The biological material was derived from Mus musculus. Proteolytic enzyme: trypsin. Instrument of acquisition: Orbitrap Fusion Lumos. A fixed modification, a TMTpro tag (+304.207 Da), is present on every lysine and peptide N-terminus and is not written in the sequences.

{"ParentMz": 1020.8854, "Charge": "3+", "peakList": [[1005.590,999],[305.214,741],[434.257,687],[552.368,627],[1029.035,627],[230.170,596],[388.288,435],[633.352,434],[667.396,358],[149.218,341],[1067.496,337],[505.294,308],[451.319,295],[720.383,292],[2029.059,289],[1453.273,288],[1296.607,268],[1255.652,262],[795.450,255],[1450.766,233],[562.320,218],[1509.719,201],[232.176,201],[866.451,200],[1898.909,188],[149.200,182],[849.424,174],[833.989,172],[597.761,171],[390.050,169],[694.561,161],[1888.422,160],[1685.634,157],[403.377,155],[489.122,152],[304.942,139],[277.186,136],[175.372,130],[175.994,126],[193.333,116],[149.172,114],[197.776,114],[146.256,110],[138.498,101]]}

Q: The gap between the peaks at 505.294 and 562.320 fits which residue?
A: Gap: 57.026 | Match: glycine (G) | Residue mass: 57.021

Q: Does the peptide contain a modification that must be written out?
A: Yes, the peptide is modified: dioxidation on W7.

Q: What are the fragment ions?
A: 451.319: y_1 | 552.368: y_2 | 667.396: y_3 | 795.450: y_4 | 1005.590: y_6 | 434.257: b_1 | 505.294: b_2 | 562.320: b_3 | 633.352: b_4 | 720.383: b_5 | 849.424: b_6 | 1067.496: b_7 | 1296.607: b_9 | 1509.719: b_11 | 305.214: intact tag

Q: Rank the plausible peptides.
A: EAGASEW(diox)QTVNNKPIQDTK
Assignment confidence: 90%
Next best: none

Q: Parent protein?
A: Myomesin-3 (Myom3, A2ABU4), residues 641 to 659.

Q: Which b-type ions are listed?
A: b1, b2, b3, b4, b5, b6, b7, b9 and b11.